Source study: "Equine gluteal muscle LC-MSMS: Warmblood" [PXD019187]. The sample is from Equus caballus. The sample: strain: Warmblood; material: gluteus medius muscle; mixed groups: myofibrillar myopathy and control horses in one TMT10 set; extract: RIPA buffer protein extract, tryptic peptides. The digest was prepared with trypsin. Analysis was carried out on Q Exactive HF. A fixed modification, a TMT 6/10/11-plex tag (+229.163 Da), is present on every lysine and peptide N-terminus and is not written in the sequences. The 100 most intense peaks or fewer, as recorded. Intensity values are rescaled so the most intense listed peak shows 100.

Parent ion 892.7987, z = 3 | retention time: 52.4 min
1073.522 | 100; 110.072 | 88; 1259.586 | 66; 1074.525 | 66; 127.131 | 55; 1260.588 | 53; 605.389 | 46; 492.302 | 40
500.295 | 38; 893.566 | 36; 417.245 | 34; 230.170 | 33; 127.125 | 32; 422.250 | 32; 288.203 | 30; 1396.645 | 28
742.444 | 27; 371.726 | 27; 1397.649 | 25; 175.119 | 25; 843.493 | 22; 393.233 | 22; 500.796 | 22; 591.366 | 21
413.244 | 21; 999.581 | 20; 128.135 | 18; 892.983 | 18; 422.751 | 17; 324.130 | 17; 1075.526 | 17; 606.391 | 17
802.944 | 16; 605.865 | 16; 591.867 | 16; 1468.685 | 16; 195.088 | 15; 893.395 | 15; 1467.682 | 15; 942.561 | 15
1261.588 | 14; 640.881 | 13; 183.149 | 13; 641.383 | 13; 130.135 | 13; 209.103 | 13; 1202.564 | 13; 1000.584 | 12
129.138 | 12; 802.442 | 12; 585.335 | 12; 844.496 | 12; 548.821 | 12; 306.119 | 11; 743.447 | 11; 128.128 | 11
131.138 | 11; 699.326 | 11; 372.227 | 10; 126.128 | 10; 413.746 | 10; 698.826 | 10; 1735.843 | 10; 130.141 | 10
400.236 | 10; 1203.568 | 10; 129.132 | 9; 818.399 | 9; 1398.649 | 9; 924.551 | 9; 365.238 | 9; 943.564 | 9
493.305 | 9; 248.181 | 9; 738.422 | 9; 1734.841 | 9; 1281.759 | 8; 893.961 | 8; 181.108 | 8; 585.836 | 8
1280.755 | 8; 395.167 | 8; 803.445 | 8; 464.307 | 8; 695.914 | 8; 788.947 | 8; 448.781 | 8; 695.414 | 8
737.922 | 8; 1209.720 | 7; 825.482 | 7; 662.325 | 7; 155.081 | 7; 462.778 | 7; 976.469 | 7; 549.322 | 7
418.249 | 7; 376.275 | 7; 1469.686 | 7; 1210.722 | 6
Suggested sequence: YVIHTVGPIAHGEPSASQADELR (prob. 99%)
PTMs: only the fixed ones
Chemical formula: C115[13C]4H187N32[15N]O37
Calculated monoisotopic mass: 2675.3870 Da
Share of listed intensity explained: 87%
Neutral mass: 2675.374 Da
Stretches of unproven order: S15-A16, S17-D20
Peak assignments: 110.072 (imm. H), 126.128 (tag reporter), 127.125 (tag reporter), 127.131 (tag reporter), 128.128 (tag reporter), 128.135 (tag reporter), 129.132 (tag reporter), 129.138 (tag reporter), 130.135 (tag reporter), 130.141 (tag reporter), 131.138 (tag reporter), 155.081 (internal GP), 175.119 (y1+), 181.108 (internal AH-CO), 195.088 (internal HG), 209.103 (internal AH), 230.170 (tag ion), 288.203 (y2+), 306.119 (internal HGE-H2O), 324.130 (internal HGE), 365.238 (a1+), 371.726 (b4++), 372.227 (b4++ isotope), 393.233 (b1+), 395.167 (internal AHGE), 413.244 (b5-H2O++), 413.746 (b5-H2O++ isotope), 417.245 (y3+), 418.249 (y3+ isotope), 422.250 (b5++), 422.751 (b5++ isotope), 462.778 (b6-H2O++), 464.307 (a2+), 492.302 (b2+), 493.305 (b2+ isotope), 500.295 (b7++), 500.796 (b7++ isotope), 548.821 (b8++), 549.322 (b8++ isotope), 605.389 (b3+), 606.391 (b3+ isotope), 640.881 (b10++), 641.383 (b10++ isotope), 698.826 (y13++), 699.326 (y13++ isotope), 737.922 (b12++), 738.422 (b12++ isotope), 742.444 (b4+), 743.447 (b4+ isotope), 802.442 (b13++), 802.944 (b13++ isotope), 803.445 (b13++ 2nd isotope), 818.399 (y7+), 825.482 (b5-H2O+), 843.493 (b5+), 844.496 (b5+ isotope), 924.551 (b6-H2O+), 942.561 (b6+), 943.564 (b6+ isotope), 976.469 (y9+), 999.581 (b7+), 1000.584 (b7+ isotope), 1073.522 (y10+), 1074.525 (y10+ isotope), 1075.526 (y10+ 2nd isotope), 1202.564 (y11+), 1203.568 (y11+ isotope), 1209.720 (b9+), 1210.722 (b9+ isotope), 1259.586 (y12+), 1260.588 (y12+ isotope), 1261.588 (y12+ 2nd isotope), 1280.755 (b10+), 1281.759 (b10+ isotope), 1396.645 (y13+), 1397.649 (y13+ isotope), 1398.649 (y13+ 2nd isotope), 1467.682 (y14+), 1468.685 (y14+ isotope), 1469.686 (y14+ 2nd isotope), 1734.841 (y17+), 1735.843 (y17+ isotope)